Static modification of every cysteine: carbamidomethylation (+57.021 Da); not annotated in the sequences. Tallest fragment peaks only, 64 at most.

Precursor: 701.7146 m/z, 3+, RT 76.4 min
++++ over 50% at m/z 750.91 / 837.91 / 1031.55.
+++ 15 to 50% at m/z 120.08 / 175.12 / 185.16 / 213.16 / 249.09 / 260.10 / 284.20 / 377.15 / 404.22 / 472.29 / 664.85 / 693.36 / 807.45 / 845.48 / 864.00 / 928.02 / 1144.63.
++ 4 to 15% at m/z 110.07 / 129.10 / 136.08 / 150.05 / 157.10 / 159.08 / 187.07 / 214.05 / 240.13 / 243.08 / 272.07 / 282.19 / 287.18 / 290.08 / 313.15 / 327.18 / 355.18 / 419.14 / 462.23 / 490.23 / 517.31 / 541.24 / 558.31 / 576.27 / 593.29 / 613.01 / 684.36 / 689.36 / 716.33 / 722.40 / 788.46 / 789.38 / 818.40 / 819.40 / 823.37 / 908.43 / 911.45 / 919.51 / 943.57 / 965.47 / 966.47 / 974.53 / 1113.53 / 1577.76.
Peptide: TM(ox)QLLGSQIGDTRPISLTR
Conf.: very likely
Runners-up: none found
Mods: oxidation on M2
Calculated mass: 2102.1154 Da
Precursor error: +3.1 ppm
Matched intensity: 31%
Bond coverage: 8 of 18
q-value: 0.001
Source protein: U4/U6 small nuclear ribonucleoprotein Prp4 (Contains WD40 repeats) (A0A0F7SVI7)
Protein positions: 178-196
Organism: Phaffia rhodozyma
Neutral mass: 2102.122 Da
Annotated peaks: 750.91 [y14++], 807.45 [y15++], 928.02 [y17++], 472.29 [y8++], 864.00 [y16++], 249.09 [b2], 377.15 [b3], 284.20 [internal-LLG], 175.12 [y1], 919.51 [y17-NH3++], 490.23 [b4], 462.23 [a4], 943.57 [y8], 558.31 [y10++], 722.40 [y13++], 313.15 [b3-CH4SO]

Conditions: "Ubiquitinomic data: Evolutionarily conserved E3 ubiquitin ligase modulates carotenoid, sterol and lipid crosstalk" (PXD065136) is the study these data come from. Sample: Phaffia rhodozyma. Recorded for this sample: strain: CBS 6938; genotype: wild type; material: cells; time: 12 h culture; extract: K-ε-GG ubiquitin remnant peptide enrichment. Digest: trypsin. The measurements used Q Exactive HF-X as the mass spectrometer and HCD for fragmentation.